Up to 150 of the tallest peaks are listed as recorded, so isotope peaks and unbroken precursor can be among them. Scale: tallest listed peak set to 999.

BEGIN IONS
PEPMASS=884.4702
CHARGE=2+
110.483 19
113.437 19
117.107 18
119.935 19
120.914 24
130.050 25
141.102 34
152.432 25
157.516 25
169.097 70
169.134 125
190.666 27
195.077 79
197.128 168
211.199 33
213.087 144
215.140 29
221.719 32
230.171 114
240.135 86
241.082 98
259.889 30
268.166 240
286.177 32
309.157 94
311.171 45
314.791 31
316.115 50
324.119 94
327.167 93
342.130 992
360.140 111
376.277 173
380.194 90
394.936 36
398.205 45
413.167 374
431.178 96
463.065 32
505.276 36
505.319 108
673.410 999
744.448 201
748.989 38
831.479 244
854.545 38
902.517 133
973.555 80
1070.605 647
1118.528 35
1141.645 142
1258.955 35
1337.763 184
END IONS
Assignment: (+42.01)-SETAPVAPAASAPAEK(+229.16) (99%)
Mods: acetylation on the N-terminus and a TMT 6/10/11-plex tag on K16 | Share of listed intensity explained: 82% | Bond coverage: 11 of 15 | Measured neutral mass: 1766.926 Da | Order not shown by the fragments: S1-T3, P5-V6, P13-A14
Ions assigned:
376.277: y1
505.319: y2
673.410: y4
744.448: y5
831.479: y6
902.517: y7
973.555: y8
1070.605: y9
1141.645: y10
1337.763: y12
360.140: b3
431.178: b4
241.082: b2-H2O
342.130: b3-H2O
413.167: b4-H2O
141.102: int AP-CO
169.097: int AP
169.134: int PV-CO
197.128: int PV
240.135: int APA
268.166: int APV
311.171: int APAA
327.167: int PAAS
398.205: int PAASA
230.171: whole tag

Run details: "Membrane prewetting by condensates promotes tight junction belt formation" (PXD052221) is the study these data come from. Organism(s): Canis lupus familiaris. Recorded for this sample: strain: MDCK-II. Proteins were subjected to digestion with trypsin. The instrument used was Orbitrap Fusion Lumos.